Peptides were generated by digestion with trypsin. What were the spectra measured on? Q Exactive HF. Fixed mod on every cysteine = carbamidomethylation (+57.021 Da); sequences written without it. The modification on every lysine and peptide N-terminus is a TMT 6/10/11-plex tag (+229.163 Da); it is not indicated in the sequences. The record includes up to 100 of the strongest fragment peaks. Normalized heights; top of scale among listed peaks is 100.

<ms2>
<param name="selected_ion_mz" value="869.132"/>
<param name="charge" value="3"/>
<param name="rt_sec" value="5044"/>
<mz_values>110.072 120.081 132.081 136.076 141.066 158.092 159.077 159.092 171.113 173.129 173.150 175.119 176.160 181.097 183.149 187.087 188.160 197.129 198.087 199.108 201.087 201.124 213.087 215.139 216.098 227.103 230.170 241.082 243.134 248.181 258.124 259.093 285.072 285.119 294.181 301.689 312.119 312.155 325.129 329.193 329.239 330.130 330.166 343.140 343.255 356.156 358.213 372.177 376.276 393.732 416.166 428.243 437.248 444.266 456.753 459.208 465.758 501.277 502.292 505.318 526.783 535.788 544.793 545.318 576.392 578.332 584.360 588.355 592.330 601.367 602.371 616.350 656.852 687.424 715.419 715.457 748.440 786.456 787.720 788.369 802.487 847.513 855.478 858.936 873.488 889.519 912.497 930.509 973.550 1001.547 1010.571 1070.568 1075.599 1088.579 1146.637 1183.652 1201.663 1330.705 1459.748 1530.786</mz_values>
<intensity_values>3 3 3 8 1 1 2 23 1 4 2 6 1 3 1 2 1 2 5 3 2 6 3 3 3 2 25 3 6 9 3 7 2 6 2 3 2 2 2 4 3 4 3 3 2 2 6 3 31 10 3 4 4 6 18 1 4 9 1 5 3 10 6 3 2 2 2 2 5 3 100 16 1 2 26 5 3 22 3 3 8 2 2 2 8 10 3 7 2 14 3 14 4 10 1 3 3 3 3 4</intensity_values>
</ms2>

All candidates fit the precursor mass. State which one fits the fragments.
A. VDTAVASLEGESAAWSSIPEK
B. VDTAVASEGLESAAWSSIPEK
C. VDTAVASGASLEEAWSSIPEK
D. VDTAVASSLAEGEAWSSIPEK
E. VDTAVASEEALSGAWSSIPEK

Choice C (VDTAVASGASLEEAWSSIPEK). For the b and y ions, the match counts are 18 for A, 18 for B, 23 for C, 19 for D and 18 for E.

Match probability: 99%
Annotation: 376.276 [y1], 505.318 [y2], 602.371 [y3], 301.689 [y3^2], 715.457 [y4], 802.487 [y5], 889.519 [y6], 1075.599 [y7], 1146.637 [y8], 329.239 [b1], 444.266 [b2], 545.318 [b3], 616.350 [b4], 715.419 [b5], 786.456 [b6], 873.488 [b7], 930.509 [b8], 1001.547 [b9], 1088.579 [b10], 1201.663 [b11], 1330.705 [b12], 1459.748 [b13], 1530.786 [b14], 584.360 [y3-18], 855.478 [b7-18], 912.497 [b8-18], 1070.568 [b10-18], 1183.652 [b11-18], 588.355 [a4], 687.424 [a5], 973.550 [a9], 141.066 [internal AS-18], 159.077 [internal AS], 171.113 [internal AV], 173.129 [internal SL-28], 198.087 [internal ASG-18], 199.108 [internal PE-28], 201.087 [internal EA], 201.124 [internal SL], 215.139 [internal LE-28], 216.098 [internal ASG], 227.103 [internal PE], 241.082 [internal EE-18], 243.134 [internal LE], 258.124 [internal AW], 259.093 [internal EE], 312.119 [internal EEA-18], 312.155 [internal SLE-18], 330.130 [internal EEA], 330.166 [internal SLE], 372.177 [internal LEE], 459.208 [internal SLEE], 159.092 [immonium W], 230.170 [intact tag]